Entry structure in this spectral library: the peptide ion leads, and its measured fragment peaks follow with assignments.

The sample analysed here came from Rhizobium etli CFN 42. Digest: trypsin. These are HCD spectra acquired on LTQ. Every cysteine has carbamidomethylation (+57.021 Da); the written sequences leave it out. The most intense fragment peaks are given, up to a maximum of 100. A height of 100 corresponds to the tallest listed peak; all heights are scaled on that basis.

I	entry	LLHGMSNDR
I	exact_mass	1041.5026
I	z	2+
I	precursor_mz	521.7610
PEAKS
110.072,20 <immonium H> | 129.111,2 | 136.076,1 | 138.067,1 | 175.120,11 <y1>
178.258,2 | 178.268,3 | 195.089,5 <HG internal> | 199.182,9 <a2> | 227.177,2 <b2>
247.112,1 | 251.151,4 <LH internal> | 301.083,3 | 304.163,1 | 320.246,1
336.168,1 | 346.225,4 <b3-H2O> | 364.236,13 <b3> | 399.671,3 <y7-H2O++> | 408.676,100 <y7++>
421.257,2 <b4> | 447.701,4 | 465.219,8 <y8++> | 470.211,2 | 489.269,2
491.223,5 <y4> | 504.244,4 | 512.754,2 <p-H2O++> | 513.195,2 | 581.281,2
622.264,8 <y5> | 642.233,3 | 660.290,1 | 679.286,55 <y6> | 743.319,4
763.350,1 | 816.345,20 <y7>
Probability: 99%

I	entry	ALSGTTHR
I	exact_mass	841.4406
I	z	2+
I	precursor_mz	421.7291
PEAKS
110.072,3 <immonium H> | 129.111,7 | 157.134,55 <a2> | 158.093,1 <y1-NH3> | 173.129,1 <LS-CO internal>
175.120,15 <y1> | 178.262,2 | 183.077,4 | 185.130,14 <b2> | 200.104,8
201.124,2 <LS internal> | 238.156,2 | 248.636,2 <y4-H2O++> | 252.147,1 | 257.642,2 <y4++>
272.161,1 <b3> | 273.201,3 | 277.147,1 <y5-H2O++> | 286.153,3 <y5++> | 295.152,3 <y2-NH3>
304.163,1 | 311.658,1 | 312.179,4 <y2> | 313.189,1 | 316.158,2
320.664,8 <y6-H2O++> | 322.174,1 | 329.669,10 <y6++> | 334.661,1 | 339.677,3
345.198,1 | 345.690,2 | 349.191,1 | 357.704,2 | 371.676,4
372.207,1 | 375.201,3 | 377.205,3 <y7-H2O++> | 377.687,2 | 386.211,3 <y7++>
395.218,2 <y3-H2O> | 404.207,1 | 412.725,2 <p-H2O++> | 413.228,7 <y3> | 456.222,1
459.216,2 | 466.255,6 | 478.229,5 | 484.219,1 | 488.216,1
505.221,11 | 514.276,6 <y4> | 530.253,4 | 548.326,3 | 553.285,1 <y5-H2O>
554.270,1 <y5-NH3> | 569.220,7 | 571.298,21 <y5> | 579.339,11 | 591.313,1
598.298,2 | 614.304,2 | 631.308,2 | 640.319,7 <y6-H2O> | 641.302,6 <y6-NH3>
643.338,5 | 658.330,100 <y6> | 668.315,3 | 678.346,7 | 742.346,4
743.370,3 | 771.415,3 <y7>
Probability: 99%

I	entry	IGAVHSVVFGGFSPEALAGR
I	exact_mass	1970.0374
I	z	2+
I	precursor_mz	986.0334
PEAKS
110.072,20 <immonium H> | 129.111,35 | 136.076,4 | 171.114,5 <b2> | 175.120,19 <y1>
178.258,16 | 178.268,20 | 225.099,14 <HS internal> | 227.103,3 <PE internal> | 231.154,10
232.142,6 <y2> | 242.151,18 <b3> | 251.151,4 | 259.222,6 | 275.181,11
287.217,10 | 298.141,5 <PEA internal> | 303.179,8 <y3> | 306.158,5 <VHS-H2O internal> | 313.226,8
316.244,4 | 324.168,10 <VHS internal> | 334.189,5 | 344.239,14 | 365.195,8 <GAVH internal>
379.210,4 | 390.211,4 | 402.245,4 | 410.242,4 | 415.275,4
416.261,8 <y4> | 423.237,11 <VHSV internal> | 433.258,5 | 447.231,5 | 450.284,24 <a5>
452.226,3 | 478.280,31 <b5> | 487.301,12 <y5> | 530.304,4 | 533.284,4
537.317,6 <a6> | 547.302,14 <b6-H2O> | 551.296,4 | 565.312,27 <b6> | 617.341,5
618.375,4 | 636.386,10 <a7> | 646.371,25 <b7-H2O> | 650.367,5 | 664.381,28 <b7>
696.370,15 <y7-NH3> | 713.399,15 <y7> | 716.410,5 | 735.455,4 <a8> | 745.439,6 <b8-H2O>
763.450,23 <b8> | 768.402,4 | 800.430,14 <y8> | 806.920,9 <y16-H2O++> | 811.388,6
815.925,21 <y16++> | 882.436,8 | 891.473,4 | 909.421,7 | 910.519,11 <b9>
947.505,8 <y9> | 967.543,4 <b10> | 977.028,14 <p-H2O++> | 983.483,19 | 1004.521,21 <y10>
1008.493,4 | 1015.556,4 | 1019.502,6 | 1024.561,4 <b11> | 1056.598,4
1057.599,5 | 1061.542,66 <y11> | 1156.610,18 | 1171.624,4 <b12> | 1182.564,9
1208.611,100 <y12> | 1258.664,4 <b13> | 1269.691,9 | 1290.699,15 | 1307.681,94 <y13>
1311.594,5 | 1340.737,11 | 1369.715,4 | 1370.714,4 | 1406.749,38 <y14>
1419.744,4 | 1441.786,10 | 1458.678,10 | 1476.767,5 <y15-NH3> | 1493.782,63 <y15>
1556.806,10 | 1627.855,5 | 1630.841,13 <y16> | 1631.846,15 <y16 isotope> | 1686.788,4
Probability: 99%

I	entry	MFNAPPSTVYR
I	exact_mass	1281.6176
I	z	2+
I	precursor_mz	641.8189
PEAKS
120.081,4 <immonium F> | 129.111,26 | 136.076,4 <immonium Y> | 146.138,3 | 158.093,4 <y1-NH3>
160.081,5 | 175.120,12 <y1> | 178.259,10 | 178.269,6 | 185.129,3
186.088,3 | 187.145,20 | 191.159,8 | 199.182,5 | 206.101,5
212.104,4 | 215.140,9 | 230.114,4 | 233.166,3 | 251.122,30 <a2>
262.120,7 | 262.152,5 | 271.187,5 | 272.097,3 | 279.118,15 <b2>
284.198,6 | 286.177,6 | 289.123,3 | 322.190,3 | 325.187,4
333.157,5 <FNA internal> | 340.163,11 | 343.199,3 | 347.258,7 | 358.175,5
361.153,4 | 367.236,4 | 384.225,3 | 393.161,28 <b3> | 396.227,4
410.223,27 <y7++> | 411.200,16 | 412.259,3 | 426.236,3 | 429.212,11
436.202,4 <a4> | 439.234,3 | 446.255,3 | 446.754,7 | 453.248,7
464.198,7 <b4> | 465.248,7 | 468.244,4 | 471.259,4 | 483.259,6
495.295,4 | 496.292,4 | 497.275,6 | 500.285,3 | 510.270,12
514.300,8 | 524.285,31 | 528.280,6 | 542.295,15 | 552.317,10
570.329,4 | 579.331,4 | 595.360,5 | 596.342,4 | 605.344,5
613.369,6 | 620.317,6 | 621.321,9 | 623.355,23 | 633.311,4 <p-NH3++>
722.388,17 <y6> | 758.310,4 | 799.380,3 | 802.417,4 <y7-NH3> | 819.439,100 <y7>
863.436,3 | 864.438,4 | 871.392,5 | 871.482,13 | 890.480,24 <y8>
892.500,23 | 935.482,18 | 987.497,4 <y9-NH3> | 991.508,4 | 993.559,3
994.575,4 | 995.482,3 | 996.474,5 | 1004.521,32 <y9> | 1037.459,3
1053.523,4 | 1055.505,7 | 1066.511,9 | 1067.514,23 | 1151.594,3 <y10>
Probability: 98%